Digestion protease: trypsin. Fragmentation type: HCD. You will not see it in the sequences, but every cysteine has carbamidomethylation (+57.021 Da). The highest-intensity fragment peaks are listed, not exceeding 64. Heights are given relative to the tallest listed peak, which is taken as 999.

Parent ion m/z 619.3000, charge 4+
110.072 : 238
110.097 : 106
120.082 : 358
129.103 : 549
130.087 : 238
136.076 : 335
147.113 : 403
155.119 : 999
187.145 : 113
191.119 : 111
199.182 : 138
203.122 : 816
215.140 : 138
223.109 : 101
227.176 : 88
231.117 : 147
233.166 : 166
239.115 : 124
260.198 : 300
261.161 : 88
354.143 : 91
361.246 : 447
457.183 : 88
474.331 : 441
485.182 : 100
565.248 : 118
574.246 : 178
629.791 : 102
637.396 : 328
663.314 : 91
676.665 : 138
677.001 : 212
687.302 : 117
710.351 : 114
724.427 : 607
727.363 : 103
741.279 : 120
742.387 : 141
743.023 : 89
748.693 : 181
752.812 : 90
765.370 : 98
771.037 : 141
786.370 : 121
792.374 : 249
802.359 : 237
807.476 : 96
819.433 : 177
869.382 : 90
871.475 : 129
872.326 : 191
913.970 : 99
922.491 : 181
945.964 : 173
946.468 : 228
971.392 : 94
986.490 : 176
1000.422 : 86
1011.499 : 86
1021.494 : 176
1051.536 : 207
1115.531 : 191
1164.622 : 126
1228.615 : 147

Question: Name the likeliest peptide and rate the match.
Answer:
#1 VMDTHGSNEKFLEDM[Oxidation]SYLTLK, secure

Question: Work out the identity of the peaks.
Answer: y1 at 147.113, y2 at 260.198, y3 at 361.246, y4 at 474.331, y5 at 637.396, y6 at 724.427, y8 at 986.490, y9 at 1115.531, y10 at 1228.615, y16^2+ at 945.964, y17^3+ at 676.665, y18^3+ at 710.351, y19^3+ at 748.693, y20^3+ at 792.374, b2 at 231.117, b9 at 971.392, b14^2+ at 802.359, y1-H2O at 129.103, y1-NH3 at 130.087, y8-CH4SO at 922.491, y9-CH4SO at 1051.536, y10-CH4SO at 1164.622, y16-CH4SO^2+ at 913.970, a2 at 203.122, internal-LT-CO at 187.145, internal-LT at 215.140, internal-FL-CO at 233.166, internal-TH at 239.115, internal-FL at 261.161, internal-DTH at 354.143, internal-MDTH at 485.182, immonium H at 110.072, immonium F at 120.082, immonium Y at 136.076, y17^3+ M+1 at 677.001, y16^2+ M+1 at 946.468

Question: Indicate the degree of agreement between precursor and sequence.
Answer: Referenced to the computed m/z of 619.2949, the error is +8.2 ppm.